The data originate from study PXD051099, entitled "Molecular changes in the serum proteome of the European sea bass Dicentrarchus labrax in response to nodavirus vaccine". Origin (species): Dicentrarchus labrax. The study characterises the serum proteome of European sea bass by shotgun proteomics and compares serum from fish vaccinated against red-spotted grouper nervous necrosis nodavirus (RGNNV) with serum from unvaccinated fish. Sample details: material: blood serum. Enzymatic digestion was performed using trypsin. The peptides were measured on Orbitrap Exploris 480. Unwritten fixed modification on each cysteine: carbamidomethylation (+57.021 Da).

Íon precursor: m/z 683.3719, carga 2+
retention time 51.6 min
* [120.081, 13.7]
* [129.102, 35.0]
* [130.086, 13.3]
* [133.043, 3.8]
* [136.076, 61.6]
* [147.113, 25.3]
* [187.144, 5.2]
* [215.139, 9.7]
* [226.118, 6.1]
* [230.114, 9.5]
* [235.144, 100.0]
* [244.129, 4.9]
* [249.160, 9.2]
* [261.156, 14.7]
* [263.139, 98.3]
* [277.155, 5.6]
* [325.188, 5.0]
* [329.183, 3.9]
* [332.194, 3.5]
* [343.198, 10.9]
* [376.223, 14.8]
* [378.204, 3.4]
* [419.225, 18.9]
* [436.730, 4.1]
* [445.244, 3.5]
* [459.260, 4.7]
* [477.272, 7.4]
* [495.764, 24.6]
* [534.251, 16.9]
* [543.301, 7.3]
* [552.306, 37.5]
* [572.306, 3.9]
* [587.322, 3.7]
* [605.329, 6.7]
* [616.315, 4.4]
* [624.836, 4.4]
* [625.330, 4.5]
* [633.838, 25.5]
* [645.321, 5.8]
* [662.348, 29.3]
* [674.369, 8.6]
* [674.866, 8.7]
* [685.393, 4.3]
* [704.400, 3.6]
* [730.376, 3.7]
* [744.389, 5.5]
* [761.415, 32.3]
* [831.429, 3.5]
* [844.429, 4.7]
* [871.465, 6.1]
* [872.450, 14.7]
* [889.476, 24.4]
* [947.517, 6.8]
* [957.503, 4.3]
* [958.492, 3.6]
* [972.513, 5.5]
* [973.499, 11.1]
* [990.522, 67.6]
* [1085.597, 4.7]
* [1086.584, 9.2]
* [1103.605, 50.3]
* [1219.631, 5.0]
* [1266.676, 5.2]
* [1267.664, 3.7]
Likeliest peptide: VYLTQVKDSANK
How sure: secure
Also possible: none found
PTMs: none; Chemical formula: C60H100N16O20; Error: -0.5 ppm; Share of listed intensity explained: 94%; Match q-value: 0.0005; Source protein: Apolipoprotein A-I (LOC127362115, A0A8P4GDQ8); Residues: 38-49; Order not shown by the fragments: none
Marked peaks: 129.102: y1-H2O, 130.086: y1-NH3, 136.076: immonium Y, 147.113: y1, 187.144: internal LT-CO, 215.139: internal LT, 230.114: internal TQ, 235.144: a2, 244.129: y2-NH3, 249.160: internal YL-CO, 261.156: y2, 263.139: b2, 277.155: internal YL, 325.188: internal LTQ-H2O, 329.183: internal TQV, 332.194: y3, 343.198: internal LTQ, 376.223: b3, 378.204: internal YLT, 419.225: y4, 436.730: y8-NH3++, 445.244: y8++, 459.260: b4-H2O, 477.272: b4, 495.764: y9++, 534.251: y5, 543.301: y10-H2O++, 552.306: y10++, 587.322: b5-H2O, 605.329: b5, 624.836: y11-H2O++, 625.330: y11-NH3++, 633.838: y11++, 645.321: y6-NH3, 662.348: y6, 674.369: parent-H2O++, 674.866: parent-NH3++, 704.400: b6, 744.389: y7-NH3, 761.415: y7, 871.465: y8-H2O, 872.450: y8-NH3, 889.476: y8, 947.517: b8, 972.513: y9-H2O, 973.499: y9-NH3, 990.522: y9, 1085.597: y10-H2O, 1086.584: y10-NH3, 1103.605: y10, 1219.631: b11, 1266.676: y11